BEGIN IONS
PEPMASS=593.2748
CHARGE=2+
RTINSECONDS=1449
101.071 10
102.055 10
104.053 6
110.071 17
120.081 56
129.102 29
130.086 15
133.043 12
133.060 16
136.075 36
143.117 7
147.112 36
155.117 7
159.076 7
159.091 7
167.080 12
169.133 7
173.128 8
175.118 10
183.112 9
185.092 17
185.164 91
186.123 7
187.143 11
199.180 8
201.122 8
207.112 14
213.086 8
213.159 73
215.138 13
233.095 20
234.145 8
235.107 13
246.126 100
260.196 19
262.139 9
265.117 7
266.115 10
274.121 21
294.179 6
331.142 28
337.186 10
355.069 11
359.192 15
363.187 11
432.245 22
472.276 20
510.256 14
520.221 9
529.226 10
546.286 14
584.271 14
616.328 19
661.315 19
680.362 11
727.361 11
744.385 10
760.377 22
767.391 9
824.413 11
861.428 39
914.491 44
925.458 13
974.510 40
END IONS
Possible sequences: {"EMTGSGIFTDK": "near certain"}
Modifications: none
Chemical formula: C50H80N12O19S
Cleavages seen: 8 of 10
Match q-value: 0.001
Neutral mass: 1184.535 Da
Order not fixed by the main ion series: E1-M2, G6-I7
Ion assignments:
- 102.055: a1
- 104.053: immonium M
- 120.081: immonium F
- 129.102: y1-H2O
- 130.086: y1-NH3
- 147.112: y1
- 233.095: a2
- 262.139: y2
- 363.187: y3
- 510.256: y4
- 584.271: prec-H2O(2+)
- 680.362: y6
- 767.391: y7
- 824.413: y8
- 925.458: y9
Likely co-fragmented peptide: VLLTVDNPTSK, 2+, precursor 593.84. Ions: b2 213.159, y2 234.145, y4 432.245, y5 546.286, y6 661.315, y7 760.377, y8 861.428, y9 974.510

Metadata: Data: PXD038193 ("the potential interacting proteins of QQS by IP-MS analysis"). Sample origin: Arabidopsis thaliana. Sample details: material: anthers; time: flower stage 12-15; genotype: wild type; extract: anti-FLAG immunoprecipitation. Peptides were produced with trypsin as the protease. Note that the data were acquired on LTQ with HCD fragmentation.